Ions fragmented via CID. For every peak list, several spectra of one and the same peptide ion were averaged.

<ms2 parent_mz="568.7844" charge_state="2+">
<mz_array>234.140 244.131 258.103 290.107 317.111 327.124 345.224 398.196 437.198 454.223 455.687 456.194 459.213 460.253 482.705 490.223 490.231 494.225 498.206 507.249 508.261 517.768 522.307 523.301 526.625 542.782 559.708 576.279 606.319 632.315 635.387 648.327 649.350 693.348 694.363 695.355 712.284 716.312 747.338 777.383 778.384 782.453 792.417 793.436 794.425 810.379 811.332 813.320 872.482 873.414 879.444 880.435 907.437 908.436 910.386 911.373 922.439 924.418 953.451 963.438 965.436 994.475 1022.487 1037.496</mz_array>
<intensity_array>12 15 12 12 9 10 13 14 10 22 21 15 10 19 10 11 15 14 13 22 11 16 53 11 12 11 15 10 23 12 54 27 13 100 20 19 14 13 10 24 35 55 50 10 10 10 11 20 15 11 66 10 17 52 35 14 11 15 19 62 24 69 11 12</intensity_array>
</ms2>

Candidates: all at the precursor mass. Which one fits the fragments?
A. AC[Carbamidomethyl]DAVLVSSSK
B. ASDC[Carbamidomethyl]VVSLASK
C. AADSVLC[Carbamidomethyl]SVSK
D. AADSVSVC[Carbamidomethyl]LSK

Option D.

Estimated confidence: 99%
Annotated peaks: y2 = 234.140, b3 = 258.103, b4-18 = 327.124, y4-17 = 490.231, y4 = 507.249, y4+i = 508.261, y5 = 606.319, y6 = 693.348, y6+i = 694.363, y7 = 792.417, y8 = 879.444, y8+i = 880.435, y9 = 994.475